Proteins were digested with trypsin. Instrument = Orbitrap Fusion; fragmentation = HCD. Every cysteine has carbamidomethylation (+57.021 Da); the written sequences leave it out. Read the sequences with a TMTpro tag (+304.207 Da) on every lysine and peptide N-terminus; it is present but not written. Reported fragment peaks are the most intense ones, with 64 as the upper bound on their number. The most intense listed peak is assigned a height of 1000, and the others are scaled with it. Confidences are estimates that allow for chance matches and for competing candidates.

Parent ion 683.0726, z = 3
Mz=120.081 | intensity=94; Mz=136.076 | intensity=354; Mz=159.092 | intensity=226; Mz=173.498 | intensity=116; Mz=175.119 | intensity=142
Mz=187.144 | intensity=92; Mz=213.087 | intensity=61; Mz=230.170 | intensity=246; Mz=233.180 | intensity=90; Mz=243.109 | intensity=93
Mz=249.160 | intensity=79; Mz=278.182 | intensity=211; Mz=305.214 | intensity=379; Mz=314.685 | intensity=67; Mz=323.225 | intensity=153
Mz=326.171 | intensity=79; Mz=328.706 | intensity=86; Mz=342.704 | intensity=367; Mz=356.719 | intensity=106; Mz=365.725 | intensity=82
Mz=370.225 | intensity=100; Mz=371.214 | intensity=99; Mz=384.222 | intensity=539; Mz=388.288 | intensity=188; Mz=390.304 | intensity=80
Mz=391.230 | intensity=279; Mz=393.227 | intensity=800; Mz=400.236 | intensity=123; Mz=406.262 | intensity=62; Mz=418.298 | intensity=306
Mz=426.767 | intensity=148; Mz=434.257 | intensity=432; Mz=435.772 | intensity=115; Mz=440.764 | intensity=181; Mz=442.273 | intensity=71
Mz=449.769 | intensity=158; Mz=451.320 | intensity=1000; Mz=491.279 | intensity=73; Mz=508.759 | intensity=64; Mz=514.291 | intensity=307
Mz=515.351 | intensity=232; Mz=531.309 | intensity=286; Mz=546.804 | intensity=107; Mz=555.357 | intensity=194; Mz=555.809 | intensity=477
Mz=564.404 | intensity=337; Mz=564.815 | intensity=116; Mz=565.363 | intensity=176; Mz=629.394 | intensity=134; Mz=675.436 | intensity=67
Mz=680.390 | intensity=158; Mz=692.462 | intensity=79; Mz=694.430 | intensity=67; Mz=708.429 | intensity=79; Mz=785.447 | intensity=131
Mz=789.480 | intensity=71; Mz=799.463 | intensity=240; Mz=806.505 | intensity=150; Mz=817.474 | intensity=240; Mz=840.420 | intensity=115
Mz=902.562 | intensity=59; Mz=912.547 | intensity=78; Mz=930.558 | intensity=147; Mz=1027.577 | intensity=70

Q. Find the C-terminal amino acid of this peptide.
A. Lysine, i.e. K.

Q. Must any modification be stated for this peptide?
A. The answer is no.

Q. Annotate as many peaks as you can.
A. y1 451.320, y2 564.404, y3 692.462, y4 806.505, b1 418.298, b2 555.357, b2++ 278.182, b3++ 342.704, b4 785.447, b4++ 393.227, b5++ 449.769, b6 1027.577, b6++ 514.291, b7++ 564.815, y3-NH3 675.436, y4-NH3 789.480, y5-NH3 902.562, b4-H2O++ 384.222, b5-H2O++ 440.764, b7-H2O++ 555.809, a1 390.304, internal NQ 243.109, whole tag 305.214

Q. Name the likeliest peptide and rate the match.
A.
* IHETIETINQLK: almost certain, 99%

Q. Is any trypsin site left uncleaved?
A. No missed sites.

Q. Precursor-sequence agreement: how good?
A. Since the calculated m/z is 683.0730, the error works out to -0.5 ppm.

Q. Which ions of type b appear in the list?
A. b1, b2, b3, b4, b5, b6 and b7.